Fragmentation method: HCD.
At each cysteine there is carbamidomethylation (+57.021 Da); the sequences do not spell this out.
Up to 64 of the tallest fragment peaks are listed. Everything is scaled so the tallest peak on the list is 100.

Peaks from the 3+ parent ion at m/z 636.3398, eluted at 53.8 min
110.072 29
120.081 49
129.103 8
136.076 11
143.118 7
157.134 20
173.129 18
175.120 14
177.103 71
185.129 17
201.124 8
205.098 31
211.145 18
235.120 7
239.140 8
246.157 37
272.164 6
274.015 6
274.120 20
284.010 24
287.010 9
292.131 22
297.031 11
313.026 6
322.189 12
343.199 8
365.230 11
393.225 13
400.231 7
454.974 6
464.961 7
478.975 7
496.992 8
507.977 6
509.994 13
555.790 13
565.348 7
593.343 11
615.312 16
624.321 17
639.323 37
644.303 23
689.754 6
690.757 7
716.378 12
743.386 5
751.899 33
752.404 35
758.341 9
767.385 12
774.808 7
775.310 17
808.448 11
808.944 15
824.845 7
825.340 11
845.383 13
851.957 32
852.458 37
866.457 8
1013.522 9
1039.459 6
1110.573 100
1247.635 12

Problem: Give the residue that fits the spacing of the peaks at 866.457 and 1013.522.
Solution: gap=147.065; residue=phenylalanine (F); residue mass=147.068

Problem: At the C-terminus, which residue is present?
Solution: R (arginine).

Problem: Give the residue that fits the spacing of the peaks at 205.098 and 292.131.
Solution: The residue mass of serine (S) is 87.032, which matches the gap of 87.033.

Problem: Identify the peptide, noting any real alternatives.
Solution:
1. GFSLAALHPFVQPTHER, 99%

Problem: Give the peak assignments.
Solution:
mz,ion
110.072,Imm-H
120.081,Imm-F
157.134,int(LA-CO)
173.129,int(SL-CO)
175.120,y1+
177.103,a2+
185.129,int(LA)
201.124,int(SL)
205.098,b2+
235.120,int(HP)
272.164,int(SLA)
274.120,b3-H2O+
292.131,b3+
322.189,int(ALH)
343.199,int(SLAA)
393.225,int(AALH)
555.790,y9++
615.312,y10-H2O++
624.321,y10++
639.323,y5+
716.378,y12++
743.386,y13-NH3++
751.899,y13++
752.404,y13++ iso1
767.385,y6+
808.448,y14++
808.944,y14++ iso1
851.957,y15++
852.458,y15++ iso1
866.457,y7+
1013.522,y8+
1110.573,y9+
1247.635,y10+

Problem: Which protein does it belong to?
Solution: Raftlin (RFTN1, Q14699), residues 76 to 92.

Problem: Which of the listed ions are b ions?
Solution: b2 and b3.

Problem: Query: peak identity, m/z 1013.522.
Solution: The m/z 1013.522 peak is y8+, meaning the last 8 residues (FVQPTHER), charge 1+.

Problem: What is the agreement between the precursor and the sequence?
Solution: Expected m/z 636.3356; deviation +6.6 ppm.